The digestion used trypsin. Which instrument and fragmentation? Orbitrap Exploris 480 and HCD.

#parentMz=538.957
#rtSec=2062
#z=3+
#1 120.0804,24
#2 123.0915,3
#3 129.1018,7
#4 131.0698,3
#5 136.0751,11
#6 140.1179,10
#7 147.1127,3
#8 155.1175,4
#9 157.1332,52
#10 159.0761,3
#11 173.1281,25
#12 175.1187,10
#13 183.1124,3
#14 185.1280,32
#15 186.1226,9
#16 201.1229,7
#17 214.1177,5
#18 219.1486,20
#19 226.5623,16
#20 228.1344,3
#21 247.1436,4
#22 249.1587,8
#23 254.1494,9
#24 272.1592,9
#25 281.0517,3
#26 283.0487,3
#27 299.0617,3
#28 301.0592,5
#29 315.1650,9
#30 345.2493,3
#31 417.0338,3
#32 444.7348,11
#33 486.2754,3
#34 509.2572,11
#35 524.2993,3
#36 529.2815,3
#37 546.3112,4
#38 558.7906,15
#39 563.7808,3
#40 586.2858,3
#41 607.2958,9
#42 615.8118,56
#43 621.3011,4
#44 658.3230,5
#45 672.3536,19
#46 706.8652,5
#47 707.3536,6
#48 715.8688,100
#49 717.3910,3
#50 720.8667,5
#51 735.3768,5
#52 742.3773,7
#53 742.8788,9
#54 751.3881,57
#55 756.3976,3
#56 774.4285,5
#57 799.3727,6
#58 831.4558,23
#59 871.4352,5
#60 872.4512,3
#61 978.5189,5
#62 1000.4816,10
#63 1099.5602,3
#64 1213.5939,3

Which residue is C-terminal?
Arginine [R].

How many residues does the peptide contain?
Residues: 14.

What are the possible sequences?
- LASINVENVETNRR (confidence 99%)

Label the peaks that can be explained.
175.1187: y1
546.3112: y4
444.7348: y7++
509.2572: y8++
558.7906: y9++
615.8118: y10++
672.3536: y11++
715.8688: y12++
751.3881: y13++
185.1280: b2
272.1592: b3
529.2815: y4-NH3
658.3230: y5-NH3
871.4352: y7-NH3
1000.4816: y8-NH3
1213.5939: y10-NH3
607.2958: y10-NH3++
706.8652: y12-H2O++
707.3536: y12-NH3++
742.3773: y13-H2O++
742.8788: y13-NH3++
254.1494: b3-H2O
157.1332: a2
159.0761: internal AS
173.1281: internal SI-CO
183.1124: internal SI-H2O
186.1226: internal NV-CO
201.1229: internal SI
214.1177: internal NV
228.1344: internal IN
315.1650: internal SIN

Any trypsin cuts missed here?
1 (after R13).

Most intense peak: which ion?
That peak, m/z 715.8688, is y12++: the last 12 residues (SINVENVETNRR), charge 2+.

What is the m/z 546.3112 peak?
Ion: y4. m/z: 546.3112. Corresponds to the last 4 residues (TNRR), charge 1+.